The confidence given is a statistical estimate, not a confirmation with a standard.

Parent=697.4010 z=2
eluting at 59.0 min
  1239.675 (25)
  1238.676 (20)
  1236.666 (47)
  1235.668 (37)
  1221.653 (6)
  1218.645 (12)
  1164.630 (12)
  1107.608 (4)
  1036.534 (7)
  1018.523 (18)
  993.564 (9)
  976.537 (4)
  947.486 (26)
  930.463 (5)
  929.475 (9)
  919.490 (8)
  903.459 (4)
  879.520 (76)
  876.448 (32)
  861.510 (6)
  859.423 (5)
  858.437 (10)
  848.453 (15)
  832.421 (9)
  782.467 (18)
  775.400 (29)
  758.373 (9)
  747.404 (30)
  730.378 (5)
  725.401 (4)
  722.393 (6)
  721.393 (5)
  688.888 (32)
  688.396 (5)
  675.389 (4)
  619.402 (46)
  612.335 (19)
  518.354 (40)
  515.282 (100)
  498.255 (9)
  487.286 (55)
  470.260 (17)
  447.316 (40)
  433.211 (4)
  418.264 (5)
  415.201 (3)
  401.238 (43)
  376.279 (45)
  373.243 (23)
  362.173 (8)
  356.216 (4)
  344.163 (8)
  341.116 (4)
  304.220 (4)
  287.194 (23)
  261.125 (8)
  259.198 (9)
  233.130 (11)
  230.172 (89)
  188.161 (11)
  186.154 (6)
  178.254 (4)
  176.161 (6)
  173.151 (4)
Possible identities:
- (tmt)-GNNPYTAAK(tmt), probability 99%
Mods: a TMT 6/10/11-plex tag on the N-terminus and a TMT 6/10/11-plex tag on K9; Calculated mass: 1392.7767 Da; Precursor mass error: +7.7 ppm; Cleavages seen: 8 of 8; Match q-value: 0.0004; From protein: Cephalosporin hydroxylase (Dhaf_4184, B8FTV0); Residues: 209-217; Species: Desulfitobacterium hafniense; Precursor neutral mass: 1392.787 Da
Peak labels: intact tag 230.172, internal-PY-CO 233.130, a(1) 259.198, internal-PY 261.125, b(1) 287.194, internal-PYT-H2O 344.163, internal-PYT 362.173, a(2) 373.243, y(1) 376.279, b(2) 401.238, internal-PYTA 433.211, y(2) 447.316, a(3) 487.286, b(3)-NH3 498.255, b(3) 515.282, y(3) 518.354, b(4) 612.335, y(4) 619.402, prec-H2O++ 688.396, prec-NH3++ 688.888, a(5) 747.404, b(5)-NH3 758.373, b(5) 775.400, y(5) 782.467, a(6) 848.453, b(6)-H2O 858.437, b(6)-NH3 859.423, y(6)-H2O 861.510, b(6) 876.448, y(6) 879.520, a(7) 919.490, b(7)-H2O 929.475, b(7)-NH3 930.463, b(7) 947.486, y(7)-NH3 976.537, y(7) 993.564, b(8) 1018.523, y(8) 1107.608

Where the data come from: Sample: Desulfitobacterium hafniense DCB-2. Conditions of this sample: strain: DCB-2; material: cells; extract: OFF-Gel peptide fraction; fraction: 12. The protein sample was treated with trypsin for digestion. Mass spectrometer Orbitrap Fusion Lumos, fragmentation HCD.